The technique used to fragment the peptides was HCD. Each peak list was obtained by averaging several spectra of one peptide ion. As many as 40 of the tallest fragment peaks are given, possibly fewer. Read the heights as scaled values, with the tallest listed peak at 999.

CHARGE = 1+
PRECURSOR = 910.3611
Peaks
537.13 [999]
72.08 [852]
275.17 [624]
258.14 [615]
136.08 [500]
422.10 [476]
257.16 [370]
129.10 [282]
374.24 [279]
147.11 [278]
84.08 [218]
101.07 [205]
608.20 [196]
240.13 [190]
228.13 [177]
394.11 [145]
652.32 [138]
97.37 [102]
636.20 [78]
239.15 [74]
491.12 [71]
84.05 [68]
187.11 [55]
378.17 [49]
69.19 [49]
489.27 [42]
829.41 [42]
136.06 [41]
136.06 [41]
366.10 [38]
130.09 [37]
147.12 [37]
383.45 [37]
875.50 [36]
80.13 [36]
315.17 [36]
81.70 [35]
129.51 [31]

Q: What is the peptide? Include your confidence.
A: C[Pyro-carbamidomethyl]DYDVQK 99%

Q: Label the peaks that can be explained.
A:
72.08	Imm-V
84.05	Imm-Q-NH3
84.08	Imm-K-NH3
101.07	Imm-Q
129.10	y1-H2O
136.08	Imm-Y
147.11	y1
228.13	int(VQ)
257.16	y2-H2O
275.17	y2
374.24	y3
378.17	int(YDV)
394.11	a3
422.10	b3
489.27	y4
537.13	b4
608.20	a5
636.20	b5
652.32	y5

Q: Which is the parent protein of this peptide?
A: ATP-dependent Clp protease ATP-binding subunit ClpX (clpX, P0A6H1), residues 169 to 175.

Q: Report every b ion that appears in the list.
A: b3, b4 and b5.